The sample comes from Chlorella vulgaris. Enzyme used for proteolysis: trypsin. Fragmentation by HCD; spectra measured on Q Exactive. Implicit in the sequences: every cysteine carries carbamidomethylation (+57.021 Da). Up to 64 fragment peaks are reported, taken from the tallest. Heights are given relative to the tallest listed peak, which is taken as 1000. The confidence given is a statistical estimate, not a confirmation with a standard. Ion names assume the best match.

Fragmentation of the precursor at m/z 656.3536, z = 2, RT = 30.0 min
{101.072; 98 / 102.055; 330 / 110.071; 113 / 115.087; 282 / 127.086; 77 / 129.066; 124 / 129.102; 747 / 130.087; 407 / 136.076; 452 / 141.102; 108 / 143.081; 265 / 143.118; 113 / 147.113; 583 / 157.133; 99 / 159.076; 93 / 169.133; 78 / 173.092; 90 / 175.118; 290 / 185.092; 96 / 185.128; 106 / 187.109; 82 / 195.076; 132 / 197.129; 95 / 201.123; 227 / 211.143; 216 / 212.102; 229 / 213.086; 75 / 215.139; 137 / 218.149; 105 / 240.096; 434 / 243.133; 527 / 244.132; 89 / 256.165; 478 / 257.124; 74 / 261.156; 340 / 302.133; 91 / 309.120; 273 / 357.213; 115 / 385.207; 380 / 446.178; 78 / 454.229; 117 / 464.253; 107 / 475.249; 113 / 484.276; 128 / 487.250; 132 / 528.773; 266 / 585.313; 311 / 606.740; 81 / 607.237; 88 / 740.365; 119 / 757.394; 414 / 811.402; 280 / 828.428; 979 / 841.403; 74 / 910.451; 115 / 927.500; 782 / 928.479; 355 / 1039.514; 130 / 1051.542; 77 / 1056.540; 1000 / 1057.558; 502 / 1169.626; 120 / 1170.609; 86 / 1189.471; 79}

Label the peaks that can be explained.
[(102.055, "imm E"), (115.087, "a2"), (129.102, "y1-H2O"), (130.087, "y1-NH3"), (143.081, "b2"), (147.113, "y1"), (157.133, "internal AI-CO"), (185.128, "internal AI"), (215.139, "internal IE-CO"), (243.133, "internal IE"), (244.132, "y2-NH3"), (256.165, "b3"), (261.156, "y2"), (357.213, "a4"), (385.207, "b4"), (464.253, "y8++"), (484.276, "b5"), (487.250, "y4"), (528.773, "y9++"), (585.313, "y10++"), (740.365, "y6-NH3"), (757.394, "y6"), (811.402, "y7-NH3"), (828.428, "y7"), (927.500, "y8"), (1039.514, "y9-NH3"), (1051.542, "b10"), (1056.540, "y9"), (1169.626, "y10")]

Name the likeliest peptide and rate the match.
AAIEVANRPENK - 0.99